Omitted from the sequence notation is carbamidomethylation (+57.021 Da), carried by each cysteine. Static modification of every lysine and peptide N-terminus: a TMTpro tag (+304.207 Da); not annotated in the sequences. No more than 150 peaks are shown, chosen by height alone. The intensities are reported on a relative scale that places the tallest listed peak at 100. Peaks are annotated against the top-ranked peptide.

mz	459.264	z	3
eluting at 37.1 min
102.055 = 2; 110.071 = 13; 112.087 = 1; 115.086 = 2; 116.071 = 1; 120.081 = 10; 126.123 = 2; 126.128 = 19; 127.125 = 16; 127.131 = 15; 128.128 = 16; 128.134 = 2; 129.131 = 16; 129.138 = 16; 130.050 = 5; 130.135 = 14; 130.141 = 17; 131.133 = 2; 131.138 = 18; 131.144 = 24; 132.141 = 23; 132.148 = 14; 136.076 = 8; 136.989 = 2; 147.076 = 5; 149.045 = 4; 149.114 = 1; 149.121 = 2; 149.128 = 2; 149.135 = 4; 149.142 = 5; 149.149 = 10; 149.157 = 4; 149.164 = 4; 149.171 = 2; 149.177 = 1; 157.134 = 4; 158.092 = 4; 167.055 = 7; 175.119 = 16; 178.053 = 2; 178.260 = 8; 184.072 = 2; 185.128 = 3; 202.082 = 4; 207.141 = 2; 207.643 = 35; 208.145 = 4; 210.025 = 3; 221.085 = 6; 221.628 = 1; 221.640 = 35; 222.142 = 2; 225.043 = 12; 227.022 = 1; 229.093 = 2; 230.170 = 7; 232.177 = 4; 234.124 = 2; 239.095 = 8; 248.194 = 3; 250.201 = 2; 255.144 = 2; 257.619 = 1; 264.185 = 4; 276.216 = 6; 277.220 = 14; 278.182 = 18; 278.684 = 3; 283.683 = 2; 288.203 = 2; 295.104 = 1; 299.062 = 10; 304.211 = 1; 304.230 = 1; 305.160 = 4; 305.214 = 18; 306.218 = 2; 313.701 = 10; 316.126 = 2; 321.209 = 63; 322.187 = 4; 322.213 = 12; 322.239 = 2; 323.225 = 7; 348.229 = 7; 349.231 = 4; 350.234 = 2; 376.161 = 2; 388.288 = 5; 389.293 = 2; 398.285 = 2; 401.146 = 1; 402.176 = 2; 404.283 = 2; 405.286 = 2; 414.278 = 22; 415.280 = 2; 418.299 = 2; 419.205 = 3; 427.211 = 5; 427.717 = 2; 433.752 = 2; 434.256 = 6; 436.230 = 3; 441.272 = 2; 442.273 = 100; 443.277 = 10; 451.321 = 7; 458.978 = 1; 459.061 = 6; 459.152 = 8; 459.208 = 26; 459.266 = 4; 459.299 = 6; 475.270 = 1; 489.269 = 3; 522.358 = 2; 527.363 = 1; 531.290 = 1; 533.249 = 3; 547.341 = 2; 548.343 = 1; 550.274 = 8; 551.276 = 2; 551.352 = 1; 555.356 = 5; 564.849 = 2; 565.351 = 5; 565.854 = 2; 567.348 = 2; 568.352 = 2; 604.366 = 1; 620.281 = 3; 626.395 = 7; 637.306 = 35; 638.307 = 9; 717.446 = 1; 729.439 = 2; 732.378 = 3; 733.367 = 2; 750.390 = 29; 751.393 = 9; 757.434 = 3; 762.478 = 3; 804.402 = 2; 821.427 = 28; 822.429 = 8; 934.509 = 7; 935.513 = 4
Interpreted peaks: 110.07 [immonium H], 112.09 [immonium R-NH3], 120.08 [immonium F], 126.12 [reporter], 126.13 [reporter], 127.13 [reporter], 127.13 [reporter], 128.13 [reporter], 128.13 [reporter], 129.13 [reporter], 129.14 [reporter], 130.14 [reporter], 130.14 [reporter], 131.13 [reporter], 131.14 [reporter], 131.14 [reporter], 132.14 [reporter], 132.15 [reporter], 157.13 [internal LA-CO], 158.09 [y1-NH3+], 175.12 [y1+], 184.07 [internal SN-H2O], 185.13 [internal LA], 202.08 [internal SN], 221.64 [b1++], 222.14 [b1++ isotope], 229.09 [internal NN], 278.18 [b2++], 278.68 [b2++ isotope], 305.16 [y2-NH3+], 305.21 [cleaved tag], 306.22 [cleaved tag isotope], 313.70 [b3++], 316.13 [internal SNN], 322.19 [y2+], 376.16 [internal NNF], 414.28 [a1+], 415.28 [a1+ isotope], 419.21 [y3-NH3+], 436.23 [y3+], 442.27 [b1+], 443.28 [b1+ isotope], 459.27 [parent+++], 527.36 [a2+], 533.25 [y4-NH3+], 550.27 [y4+], 551.28 [y4+ isotope], 555.36 [b2+], 620.28 [y5-NH3+], 626.40 [b3+], 637.31 [y5+], 638.31 [y5+ isotope], 732.38 [y6-H2O+], 733.37 [y6-NH3+], 750.39 [y6+], 751.39 [y6+ isotope], 804.40 [y7-NH3+], 821.43 [y7+], 822.43 [y7+ isotope], 934.51 [y8+], 935.51 [y8+ isotope]
Proposed peptides:
1) HLALSNNFR 99%
Calculated monoisotopic mass: 1374.7693 Da; Explained intensity: 61%; Backbone bonds with an ion: 8 of 8; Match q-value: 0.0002; Organism: Mus musculus; Residues the ladder does not order: none

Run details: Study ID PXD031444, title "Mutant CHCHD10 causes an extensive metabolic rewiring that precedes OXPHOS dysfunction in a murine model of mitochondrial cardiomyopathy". The origin of the sample is Mus musculus. Protease: trypsin. Fragmentation: HCD; instrument: Orbitrap Fusion Lumos.